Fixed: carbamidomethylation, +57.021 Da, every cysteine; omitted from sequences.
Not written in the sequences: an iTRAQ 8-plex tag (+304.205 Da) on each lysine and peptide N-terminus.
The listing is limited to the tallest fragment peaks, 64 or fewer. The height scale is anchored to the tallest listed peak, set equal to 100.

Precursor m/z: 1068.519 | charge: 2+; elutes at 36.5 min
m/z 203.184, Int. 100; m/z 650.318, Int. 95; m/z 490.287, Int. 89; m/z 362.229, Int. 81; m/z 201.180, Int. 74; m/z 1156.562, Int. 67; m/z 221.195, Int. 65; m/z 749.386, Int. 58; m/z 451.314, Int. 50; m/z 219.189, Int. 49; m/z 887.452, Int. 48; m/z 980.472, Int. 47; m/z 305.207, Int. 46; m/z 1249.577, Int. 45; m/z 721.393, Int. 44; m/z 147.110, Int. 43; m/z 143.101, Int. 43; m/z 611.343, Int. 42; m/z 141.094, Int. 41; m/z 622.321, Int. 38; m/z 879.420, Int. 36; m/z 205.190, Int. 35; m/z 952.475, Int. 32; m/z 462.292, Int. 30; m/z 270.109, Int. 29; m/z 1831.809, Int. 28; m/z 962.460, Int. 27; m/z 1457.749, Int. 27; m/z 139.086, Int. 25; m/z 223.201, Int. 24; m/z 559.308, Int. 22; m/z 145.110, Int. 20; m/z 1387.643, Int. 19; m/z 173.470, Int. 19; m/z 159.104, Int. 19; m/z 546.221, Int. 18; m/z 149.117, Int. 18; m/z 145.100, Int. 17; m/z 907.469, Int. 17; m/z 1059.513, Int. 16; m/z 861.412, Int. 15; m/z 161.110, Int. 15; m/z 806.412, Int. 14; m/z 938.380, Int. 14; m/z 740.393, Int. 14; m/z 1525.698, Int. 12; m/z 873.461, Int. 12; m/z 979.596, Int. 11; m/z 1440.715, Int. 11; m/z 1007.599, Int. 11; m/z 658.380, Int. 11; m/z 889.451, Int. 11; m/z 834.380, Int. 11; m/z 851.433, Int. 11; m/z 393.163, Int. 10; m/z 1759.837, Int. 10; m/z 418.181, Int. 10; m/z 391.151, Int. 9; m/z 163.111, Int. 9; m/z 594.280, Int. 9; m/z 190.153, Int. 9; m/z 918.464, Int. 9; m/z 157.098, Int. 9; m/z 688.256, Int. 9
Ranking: no confident match
Measured neutral mass: 2135.023 Da

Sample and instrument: Material from Sus scrofa domesticus was analysed. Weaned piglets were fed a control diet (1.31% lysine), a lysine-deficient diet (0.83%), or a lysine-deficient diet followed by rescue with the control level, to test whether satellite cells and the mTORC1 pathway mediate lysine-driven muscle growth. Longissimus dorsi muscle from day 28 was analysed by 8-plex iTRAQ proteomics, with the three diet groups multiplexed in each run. Sample details: run type: fraction series; strain: Duroc x Landrace x Large White crossbred; material: longissimus dorsi skeletal muscle; multiplexed diets: control (1.31% lysine), lysine deficiency (0.83% lysine), lysine rescue, pooled reference; fraction: 8. The protein sample was treated with trypsin for digestion. Fragment spectra were generated by HCD and measured on Orbitrap Fusion.